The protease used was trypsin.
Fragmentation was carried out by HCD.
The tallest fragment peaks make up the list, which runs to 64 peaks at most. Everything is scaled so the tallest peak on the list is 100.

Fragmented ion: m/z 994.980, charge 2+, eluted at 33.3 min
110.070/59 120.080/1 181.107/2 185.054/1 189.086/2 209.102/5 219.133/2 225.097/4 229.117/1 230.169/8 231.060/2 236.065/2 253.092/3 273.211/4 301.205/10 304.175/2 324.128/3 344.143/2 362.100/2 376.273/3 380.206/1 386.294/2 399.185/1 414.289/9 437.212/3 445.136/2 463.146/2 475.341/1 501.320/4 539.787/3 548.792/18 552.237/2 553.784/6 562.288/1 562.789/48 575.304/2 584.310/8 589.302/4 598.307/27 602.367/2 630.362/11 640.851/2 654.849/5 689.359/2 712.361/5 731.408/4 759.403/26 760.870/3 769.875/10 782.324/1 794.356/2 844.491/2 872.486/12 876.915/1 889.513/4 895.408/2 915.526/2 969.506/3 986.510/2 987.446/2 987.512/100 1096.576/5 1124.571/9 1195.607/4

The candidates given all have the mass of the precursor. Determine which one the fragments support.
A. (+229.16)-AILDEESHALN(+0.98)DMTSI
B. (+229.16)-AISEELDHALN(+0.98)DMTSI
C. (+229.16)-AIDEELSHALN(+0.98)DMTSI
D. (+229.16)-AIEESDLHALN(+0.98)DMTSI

(+229.16)-AISEELDHALN(+0.98)DMTSI (B).

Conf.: almost certain
Identified fragments: b7 987.512, immonium H 110.070, b8^2+ 562.789, b9^2+ 598.307, b5 759.403, b6 872.486, b4 630.362, b12^2+ 769.875, b1 301.205, b8 1124.571, b2 414.289, tag ion 230.169, b8-18^2+ 553.784, b10^2+ 654.849, a8 1096.576, b11^2+ 712.361, int(HA) 209.102, a5 731.408, a1 273.211, b9 1195.607, b3 501.320, b9-18^2+ 589.302, int(DH-28) 225.097, b7-18 969.506, int(LDHA) 437.212, b12-18^2+ 760.870, int(DH) 253.092, int(DHA) 324.128, y2 219.133, a2 386.294, a6 844.491, a4 602.367, int(LN(+0.98)D) 344.143, int(HA-28) 181.107, int(N(+0.98)DM) 362.100, int(N(+0.98)D) 231.060, int(TS) 189.086, int(N(+0.98)DMT) 463.146, y7 794.356, int(LD) 229.117, b14-18^2+ 876.915